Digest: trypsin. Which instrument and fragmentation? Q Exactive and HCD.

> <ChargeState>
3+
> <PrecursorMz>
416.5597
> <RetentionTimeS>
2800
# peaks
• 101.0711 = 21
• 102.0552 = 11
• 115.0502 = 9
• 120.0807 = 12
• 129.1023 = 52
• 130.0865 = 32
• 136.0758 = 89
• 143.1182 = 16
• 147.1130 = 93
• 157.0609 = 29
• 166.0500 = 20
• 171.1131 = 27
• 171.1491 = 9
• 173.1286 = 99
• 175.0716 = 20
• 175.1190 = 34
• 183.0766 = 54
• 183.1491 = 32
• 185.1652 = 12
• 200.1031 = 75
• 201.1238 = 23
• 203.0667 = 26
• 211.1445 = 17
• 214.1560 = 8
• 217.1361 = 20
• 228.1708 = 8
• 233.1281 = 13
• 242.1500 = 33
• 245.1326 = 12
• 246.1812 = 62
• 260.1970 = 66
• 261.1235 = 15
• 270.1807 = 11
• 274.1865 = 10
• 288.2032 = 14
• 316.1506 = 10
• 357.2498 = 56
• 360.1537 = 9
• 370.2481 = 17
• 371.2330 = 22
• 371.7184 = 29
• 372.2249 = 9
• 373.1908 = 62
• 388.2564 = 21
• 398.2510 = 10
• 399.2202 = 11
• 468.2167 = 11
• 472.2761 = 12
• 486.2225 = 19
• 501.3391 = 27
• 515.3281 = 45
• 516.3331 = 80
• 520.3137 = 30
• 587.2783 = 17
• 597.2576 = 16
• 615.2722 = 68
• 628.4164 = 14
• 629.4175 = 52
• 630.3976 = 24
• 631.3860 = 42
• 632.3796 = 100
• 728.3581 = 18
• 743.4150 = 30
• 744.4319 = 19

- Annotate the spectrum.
  a1: 102.0552
y1-H2O: 129.1023
y1-NH3: 130.0865
imm. Y: 136.0758
y1: 147.1130
y2: 260.1970
y3: 357.2498
b4-H2O: 468.2167
y4: 520.3137
a5: 587.2783
b5-H2O: 597.2576
b5: 615.2722
b6: 728.3581
y6-H2O: 744.4319

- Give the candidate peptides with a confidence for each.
  ERAEEIYPIK (high)

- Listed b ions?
  b5 and b6.

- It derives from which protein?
  Caspase-4 (CASP4, P49662, Homo sapiens), residues 120 to 129.